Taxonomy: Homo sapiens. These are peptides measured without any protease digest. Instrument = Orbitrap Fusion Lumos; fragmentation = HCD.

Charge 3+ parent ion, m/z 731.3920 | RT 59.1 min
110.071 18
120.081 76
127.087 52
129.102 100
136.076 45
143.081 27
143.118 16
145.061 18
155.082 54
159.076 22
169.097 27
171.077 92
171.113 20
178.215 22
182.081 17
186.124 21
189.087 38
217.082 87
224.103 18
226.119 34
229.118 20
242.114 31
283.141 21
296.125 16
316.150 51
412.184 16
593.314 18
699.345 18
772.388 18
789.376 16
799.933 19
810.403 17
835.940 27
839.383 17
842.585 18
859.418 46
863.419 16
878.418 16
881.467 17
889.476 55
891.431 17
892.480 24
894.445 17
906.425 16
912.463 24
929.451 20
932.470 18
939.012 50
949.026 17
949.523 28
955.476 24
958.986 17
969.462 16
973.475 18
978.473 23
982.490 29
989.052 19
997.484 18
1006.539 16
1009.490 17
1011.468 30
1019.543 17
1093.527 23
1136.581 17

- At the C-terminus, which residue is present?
  Y = tyrosine.

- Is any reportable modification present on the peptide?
  No modification to report.

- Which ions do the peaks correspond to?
  y1	182.081
y2	296.125
y16^2+	889.476
y17^2+	939.012
b2	217.082
b3	316.150
b9	859.418
b12^2+	593.314
b16^2+	835.940
b17^2+	892.480
b18^2+	949.026
a2	189.087
imm Y	136.076
b18^2+ 13C	949.523

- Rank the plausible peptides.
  {"SEVVGSGKDGRILKEDILNY": "99%"}

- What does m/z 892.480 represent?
  At m/z 892.480 the ion is b17^2+, which denotes the first 17 residues (SEVVGSGKDGRILKEDI), charge 2+.

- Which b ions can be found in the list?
  b2, b3, b9, b12, b16, b17 and b18.